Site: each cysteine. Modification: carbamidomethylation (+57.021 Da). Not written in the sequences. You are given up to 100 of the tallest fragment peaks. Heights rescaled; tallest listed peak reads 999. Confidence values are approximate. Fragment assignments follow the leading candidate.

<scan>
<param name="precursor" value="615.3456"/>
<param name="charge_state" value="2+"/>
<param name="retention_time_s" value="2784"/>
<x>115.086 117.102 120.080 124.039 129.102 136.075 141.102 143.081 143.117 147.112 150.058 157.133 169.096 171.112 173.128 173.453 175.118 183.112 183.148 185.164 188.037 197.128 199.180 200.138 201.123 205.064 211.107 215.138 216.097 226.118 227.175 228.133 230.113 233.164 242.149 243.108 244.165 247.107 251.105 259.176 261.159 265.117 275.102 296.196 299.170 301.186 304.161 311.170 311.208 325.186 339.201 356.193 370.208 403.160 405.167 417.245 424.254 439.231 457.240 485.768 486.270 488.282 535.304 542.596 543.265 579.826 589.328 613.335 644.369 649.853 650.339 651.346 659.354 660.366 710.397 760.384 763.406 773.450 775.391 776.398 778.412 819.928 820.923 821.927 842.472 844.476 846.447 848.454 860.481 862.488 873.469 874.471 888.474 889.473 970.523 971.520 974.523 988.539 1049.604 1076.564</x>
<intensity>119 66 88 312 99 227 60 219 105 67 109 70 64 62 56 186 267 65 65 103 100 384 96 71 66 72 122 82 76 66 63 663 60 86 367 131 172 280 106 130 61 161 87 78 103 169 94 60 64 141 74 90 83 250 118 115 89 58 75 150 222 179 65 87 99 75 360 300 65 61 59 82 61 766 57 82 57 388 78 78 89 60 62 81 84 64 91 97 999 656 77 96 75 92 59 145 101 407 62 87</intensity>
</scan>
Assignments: 175.118 (y1 +R); 304.161 (y2 +E); 417.245 (y3 +L); 488.282 (y4 +A); 589.328 (y5 +T); 660.366 (y6 +A); 773.450 (y7 +L); 860.481 (y8 +S); 988.539 (y9 +Q); 579.826 (y11(2+) +AV); 143.081 (b2 +AA); 242.149 (b3 +V); 370.208 (b4 +Q); 457.240 (b5 +S); 842.472 (y8-H2O); 970.523 (y9-H2O); 971.520 (y9-NH3); 485.768 (y9-H2O(2+)); 535.304 (y10-H2O(2+)); 439.231 (b5-H2O); 115.086 (a2); 299.170 (int(AVQ))
Top hit: AAVQSLATALER (0.99)
Chemical formula: C52H92N16O18; Calculated monoisotopic mass: 1228.6776 Da; Error: -0.7 ppm; Precursor neutral mass: 1228.677 Da; Order not fixed by the main ion series: none

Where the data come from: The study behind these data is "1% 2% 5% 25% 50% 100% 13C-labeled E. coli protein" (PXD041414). In terms of species, the sample is from Escherichia coli. Experimental condition: material: cells; medium: M9 minimal medium with glucose; extract: TCA-acetone protein extract, FASP tryptic digest; treatment: 13C-glucose labelling; dose: 5% 13C atom abundance. Proteins were cut into peptides with trypsin. Fragmentation: HCD; instrument: Orbitrap Fusion.